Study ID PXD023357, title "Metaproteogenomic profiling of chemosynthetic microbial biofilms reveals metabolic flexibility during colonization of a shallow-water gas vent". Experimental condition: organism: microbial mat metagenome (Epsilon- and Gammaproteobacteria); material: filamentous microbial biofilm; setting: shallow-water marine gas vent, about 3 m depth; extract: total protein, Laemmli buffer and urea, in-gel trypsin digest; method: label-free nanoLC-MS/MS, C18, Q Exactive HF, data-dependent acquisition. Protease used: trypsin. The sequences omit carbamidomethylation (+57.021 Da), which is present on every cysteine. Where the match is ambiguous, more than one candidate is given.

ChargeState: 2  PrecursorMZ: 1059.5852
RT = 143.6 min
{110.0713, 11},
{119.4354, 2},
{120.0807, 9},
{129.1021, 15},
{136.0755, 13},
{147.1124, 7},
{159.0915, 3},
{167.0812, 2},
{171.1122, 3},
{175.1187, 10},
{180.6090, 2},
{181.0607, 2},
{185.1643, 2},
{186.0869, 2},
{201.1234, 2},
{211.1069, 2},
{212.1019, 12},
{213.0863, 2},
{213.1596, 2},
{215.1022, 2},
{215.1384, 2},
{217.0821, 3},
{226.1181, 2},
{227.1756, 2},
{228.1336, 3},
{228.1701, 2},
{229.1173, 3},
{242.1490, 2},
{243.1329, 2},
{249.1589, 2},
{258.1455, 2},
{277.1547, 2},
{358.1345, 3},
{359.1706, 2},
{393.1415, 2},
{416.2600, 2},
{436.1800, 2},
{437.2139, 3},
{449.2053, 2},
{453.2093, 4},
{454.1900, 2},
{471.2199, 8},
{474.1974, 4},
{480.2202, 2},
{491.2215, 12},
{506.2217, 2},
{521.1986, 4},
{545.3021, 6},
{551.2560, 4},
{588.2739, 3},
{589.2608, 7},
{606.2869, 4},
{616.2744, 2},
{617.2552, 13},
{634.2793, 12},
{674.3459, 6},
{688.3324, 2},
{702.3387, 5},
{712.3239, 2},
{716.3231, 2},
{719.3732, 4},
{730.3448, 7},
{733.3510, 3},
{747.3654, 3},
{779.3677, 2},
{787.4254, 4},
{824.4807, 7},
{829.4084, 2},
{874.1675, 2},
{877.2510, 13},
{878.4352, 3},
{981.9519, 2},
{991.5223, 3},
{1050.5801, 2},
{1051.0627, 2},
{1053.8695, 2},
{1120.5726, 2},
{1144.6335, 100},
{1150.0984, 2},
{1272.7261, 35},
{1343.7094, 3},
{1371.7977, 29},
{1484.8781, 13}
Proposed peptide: LGANDYIVKPFIIEELQR
Probability: 99%
PTMs: none; Molecular formula: C98H156N24O28; Monoisotopic mass: 2117.1521 Da; Precursor mass error: +1.8 ppm; Matched intensity: 66%; Precursor neutral mass: 2117.156 Da; Residues whose order the peaks leave open: L1-G2, N4-D5, P10-I12, L16-Q17
Annotated peaks:
1144.6335 → y9+
1272.7261 → y10+
1371.7977 → y11+
617.2552 → b6-NH3+
136.0755 → imm. Y
1484.8781 → y12+
634.2793 → b6+
175.1187 → y1+
120.0807 → imm. F
471.2199 → b5+
730.3448 → b7-NH3+
824.4807 → y13++
674.3459 → y5+
545.3021 → y4+
787.4254 → y6+
453.2093 → b5-H2O+
719.3732 → a7+
606.2869 → a6+
747.3654 → b7+
171.1122 → b2+
358.1345 → internal-GAND
277.1547 → internal-YI
1051.0627 → parent-NH3++
506.2217 → internal-NDYI
228.1701 → internal-VK
215.1384 → internal-IE-CO
242.1490 → b3+
1050.5801 → parent-H2O++
616.2744 → b6-H2O+
227.1756 → internal-II
829.4084 → b8-NH3+
243.1329 → internal-IE
393.1415 → internal-NDY
213.1596 → internal-IV
454.1900 → b5-NH3+
186.0869 → internal-AN
249.1589 → internal-YI-CO
416.2600 → y3+
185.1643 → internal-IV-CO